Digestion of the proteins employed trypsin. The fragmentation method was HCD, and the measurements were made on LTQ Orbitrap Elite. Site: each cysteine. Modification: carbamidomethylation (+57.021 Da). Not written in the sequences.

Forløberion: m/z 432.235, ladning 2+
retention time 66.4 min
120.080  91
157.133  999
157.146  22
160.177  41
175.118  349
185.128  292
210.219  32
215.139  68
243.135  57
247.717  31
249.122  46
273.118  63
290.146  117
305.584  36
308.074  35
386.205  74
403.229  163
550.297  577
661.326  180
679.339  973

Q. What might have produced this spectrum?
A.
1. ALEFLDR, probability 99%

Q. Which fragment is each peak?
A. y(1) (175.12); y(2) (290.15); y(3) (403.23); y(4) (550.30); y(5) (679.34); b(2) (185.13); y(2)-NH3 (273.12); y(3)-NH3 (386.21); y(5)-H2O (661.33); a(2) (157.13); int LE-CO (215.14); int LE (243.14); imm. F (120.08)